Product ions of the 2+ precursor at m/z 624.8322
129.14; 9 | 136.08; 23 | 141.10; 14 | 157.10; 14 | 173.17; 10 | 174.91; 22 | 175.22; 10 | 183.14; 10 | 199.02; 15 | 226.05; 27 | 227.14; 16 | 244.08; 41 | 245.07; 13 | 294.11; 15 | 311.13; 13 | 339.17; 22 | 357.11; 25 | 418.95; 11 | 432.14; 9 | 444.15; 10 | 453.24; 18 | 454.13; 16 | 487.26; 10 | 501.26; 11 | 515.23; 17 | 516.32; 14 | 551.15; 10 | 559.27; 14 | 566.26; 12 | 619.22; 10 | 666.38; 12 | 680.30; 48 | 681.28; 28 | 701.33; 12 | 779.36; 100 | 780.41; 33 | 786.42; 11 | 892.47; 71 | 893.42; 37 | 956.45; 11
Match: ENILVNIYDR (99%)
Modified residues: none
Calculated mass: 1247.6510 Da
Intensity explained: 60%
Cleavages seen: 6 of 9
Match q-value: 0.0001
Protein match: Glycoside hydrolase family 42 N-terminal domain-containing protein (Tery_4433, Q10WF4)
Residues: 176-185
Organism: Trichodesmium erythraeum
Measured neutral mass: 1247.650 Da
Peak annotations: y1 = 175.22, y4 = 566.26, y5 = 680.30, y6 = 779.36, y7 = 892.47, b2 = 244.08, b3 = 357.11, y1-H2O = 157.10, b2-H2O = 226.05, b3-H2O = 339.17, b6-NH3 = 666.38, b4-NH3 or y3 = 453.24, imm. Y = 136.08, y6 isotope = 780.41, y7 isotope = 893.42

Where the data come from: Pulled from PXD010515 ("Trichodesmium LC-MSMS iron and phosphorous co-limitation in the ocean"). The specimen is from Trichodesmium erythraeum IMS101. Sample details: strain: IMS101. Proteins were digested with trypsin. Instrument of acquisition: Orbitrap Fusion. MS2 resolution: low (0.5 m/z tolerance).